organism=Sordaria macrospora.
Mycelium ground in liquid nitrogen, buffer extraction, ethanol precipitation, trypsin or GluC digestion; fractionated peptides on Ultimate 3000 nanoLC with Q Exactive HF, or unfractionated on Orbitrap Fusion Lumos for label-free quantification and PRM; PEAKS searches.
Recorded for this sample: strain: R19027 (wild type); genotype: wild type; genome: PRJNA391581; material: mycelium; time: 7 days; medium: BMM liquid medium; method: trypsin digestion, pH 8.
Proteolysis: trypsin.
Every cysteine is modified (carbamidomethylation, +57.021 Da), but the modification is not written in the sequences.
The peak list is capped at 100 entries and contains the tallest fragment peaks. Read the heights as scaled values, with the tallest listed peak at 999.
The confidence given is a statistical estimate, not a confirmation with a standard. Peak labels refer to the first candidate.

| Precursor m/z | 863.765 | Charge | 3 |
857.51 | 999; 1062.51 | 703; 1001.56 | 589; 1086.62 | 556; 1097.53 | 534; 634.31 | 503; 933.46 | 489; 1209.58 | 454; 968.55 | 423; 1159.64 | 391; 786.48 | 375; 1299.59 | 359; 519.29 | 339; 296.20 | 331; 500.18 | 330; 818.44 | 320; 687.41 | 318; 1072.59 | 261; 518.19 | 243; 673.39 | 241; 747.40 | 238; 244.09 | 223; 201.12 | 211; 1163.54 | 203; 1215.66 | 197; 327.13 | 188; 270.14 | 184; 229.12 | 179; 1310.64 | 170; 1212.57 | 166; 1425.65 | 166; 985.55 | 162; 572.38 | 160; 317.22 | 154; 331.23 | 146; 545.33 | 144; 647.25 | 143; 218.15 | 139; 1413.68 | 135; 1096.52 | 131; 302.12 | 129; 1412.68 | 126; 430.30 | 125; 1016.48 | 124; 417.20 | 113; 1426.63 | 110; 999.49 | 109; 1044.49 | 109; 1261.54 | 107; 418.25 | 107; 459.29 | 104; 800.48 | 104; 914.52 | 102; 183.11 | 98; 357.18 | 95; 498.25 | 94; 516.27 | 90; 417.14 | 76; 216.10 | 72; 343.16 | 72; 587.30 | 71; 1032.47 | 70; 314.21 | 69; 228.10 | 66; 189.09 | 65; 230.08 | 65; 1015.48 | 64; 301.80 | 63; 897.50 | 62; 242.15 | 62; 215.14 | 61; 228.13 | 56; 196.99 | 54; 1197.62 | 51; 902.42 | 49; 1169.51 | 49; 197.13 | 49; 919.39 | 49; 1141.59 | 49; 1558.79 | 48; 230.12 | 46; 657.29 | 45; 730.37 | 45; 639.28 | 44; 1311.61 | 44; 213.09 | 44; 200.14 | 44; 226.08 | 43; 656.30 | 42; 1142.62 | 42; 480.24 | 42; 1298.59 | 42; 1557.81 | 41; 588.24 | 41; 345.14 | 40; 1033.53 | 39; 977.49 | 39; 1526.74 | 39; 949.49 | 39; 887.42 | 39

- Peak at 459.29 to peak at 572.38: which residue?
  The gap comes to 113.09. The residue that fits is leucine or isoleucine (L/I), residue mass 113.08.

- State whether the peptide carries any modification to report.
  No modification to report.

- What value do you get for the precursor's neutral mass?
  Multiplying (m/z − 1.00728) by 3 gives a neutral mass of 2588.273 Da.

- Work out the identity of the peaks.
  200.14 y(2)-H2O
201.12 y(2)-NH3
218.15 y(2)
228.10 b(3)-H2O
314.21 y(3)-NH3
331.23 y(3)
343.16 internal IND
357.18 internal DLQ
459.29 y(4)
572.38 y(5)
656.30 b(8)-H2O
657.29 b(8)-NH3
687.41 y(6)
800.48 y(7)
857.51 y(8)
919.39 b(10)
949.49 y(17)-H2O++
968.55 y(9)-NH3
985.55 y(9)
1032.47 b(11)
1086.62 y(10)
1215.66 y(11)
1261.54 b(13)
1557.81 y(14)

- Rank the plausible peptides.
  ASSSANGVMNINDLETQGIDLQIAK
Confidence in the match: near certain

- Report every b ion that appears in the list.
  b10, b11 and b13.

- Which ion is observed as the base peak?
  The peak at m/z 857.51 comes from y(8), that is, the last 8 residues (GIDLQIAK), charge 1+.

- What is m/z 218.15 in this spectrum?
  The ion observed at m/z 218.15 is y(2). It represents the last 2 residues (AK), charge 1+.